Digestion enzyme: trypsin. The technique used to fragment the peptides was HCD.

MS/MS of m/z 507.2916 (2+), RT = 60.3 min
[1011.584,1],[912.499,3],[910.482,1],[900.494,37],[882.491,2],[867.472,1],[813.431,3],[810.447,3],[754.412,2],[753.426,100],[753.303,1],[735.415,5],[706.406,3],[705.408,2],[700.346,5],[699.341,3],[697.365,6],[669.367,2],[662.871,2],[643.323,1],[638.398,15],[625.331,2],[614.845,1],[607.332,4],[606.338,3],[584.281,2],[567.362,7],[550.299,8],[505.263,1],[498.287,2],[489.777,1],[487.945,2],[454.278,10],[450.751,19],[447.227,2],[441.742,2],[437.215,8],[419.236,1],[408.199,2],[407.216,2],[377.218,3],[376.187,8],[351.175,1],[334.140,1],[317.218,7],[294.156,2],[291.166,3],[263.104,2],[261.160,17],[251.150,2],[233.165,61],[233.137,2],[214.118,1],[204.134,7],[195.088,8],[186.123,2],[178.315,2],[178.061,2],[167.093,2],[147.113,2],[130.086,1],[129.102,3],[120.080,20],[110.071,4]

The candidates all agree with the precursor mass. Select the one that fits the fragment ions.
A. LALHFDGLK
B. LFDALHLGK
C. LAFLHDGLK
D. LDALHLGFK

B = LFDALHLGK.

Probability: 99%
Assigned peaks: y(7) = 753.426; a(2) = 233.165; y(8) = 900.494; immonium F = 120.080; y(8)++ = 450.751; b(2) = 261.160; y(6) = 638.398; y(4) = 454.278; internal DALH = 437.215; b(3) = 376.187; y(5) = 567.362; y(3) = 317.218; y(2) = 204.134; b(6) = 697.365; y(7)-H2O = 735.415; immonium H = 110.071; y(7)++ = 377.218; b(7) = 810.447; y(1)-H2O = 129.102; b(4) = 447.227; y(1) = 147.113; internal LH = 251.150; y(8)-H2O = 882.491; internal FD = 263.104; p-H2O++ = 498.287; y(8)-H2O++ = 441.742; y(2)-H2O = 186.123; internal FDA = 334.140; b(8) = 867.472; y(1)-NH3 = 130.086
Likely interfering peptide: GHVNVVVIGHVDSGK (3+, m/z 506.28): b(2) = 195.088; y(3) = 291.166; b(3) = 294.156; b(4) = 408.199; y(5) = 505.263; b(6) = 606.338; y(7) = 699.341; b(7) = 705.408